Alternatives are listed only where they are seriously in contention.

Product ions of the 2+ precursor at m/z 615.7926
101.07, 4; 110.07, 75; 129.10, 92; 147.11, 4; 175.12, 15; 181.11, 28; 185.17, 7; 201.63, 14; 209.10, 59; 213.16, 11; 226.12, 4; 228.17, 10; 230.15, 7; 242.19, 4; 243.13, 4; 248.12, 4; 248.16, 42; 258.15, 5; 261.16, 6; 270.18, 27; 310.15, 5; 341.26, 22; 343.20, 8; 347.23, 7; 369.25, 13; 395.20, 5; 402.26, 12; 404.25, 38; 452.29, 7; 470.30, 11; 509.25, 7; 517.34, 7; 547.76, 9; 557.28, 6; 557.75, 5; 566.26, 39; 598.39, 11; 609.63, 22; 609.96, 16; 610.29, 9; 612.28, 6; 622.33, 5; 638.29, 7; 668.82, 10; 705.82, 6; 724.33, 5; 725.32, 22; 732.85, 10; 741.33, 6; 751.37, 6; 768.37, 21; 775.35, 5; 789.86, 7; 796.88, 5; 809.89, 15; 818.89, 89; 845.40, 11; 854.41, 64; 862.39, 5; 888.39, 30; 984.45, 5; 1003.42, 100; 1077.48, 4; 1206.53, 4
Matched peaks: 175.12: y1 | 228.17: b2 | 343.20: b3 | 395.20: y3 | 557.75: y9-NH3²⁺ | 566.26: y9²⁺ | 638.29: y5 | 725.32: y6 | 888.39: y7 | 1003.42: y8
Proposed sequence: VKDYSNEYGR [near certain]
Modifications: none
Precursor error: +2.4 ppm
Bond coverage: 7 of 9
From protein: Uncharacterized protein (DVU_3273, Q726A0)
Order taken from the database: N6-E7, Y8-G9

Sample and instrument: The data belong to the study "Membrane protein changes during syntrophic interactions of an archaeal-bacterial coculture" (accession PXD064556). Species in the dataset: Nitratidesulfovibrio vulgaris str. Hildenborough and Methanococcus maripaludis S2. The sample: material: whole cells; medium: CCMA medium, anaerobic, 37 °C; time: stationary phase. The peptides come from proteins digested with trypsin. MS2 spectra: HCD, acquired on Orbitrap Exploris 480.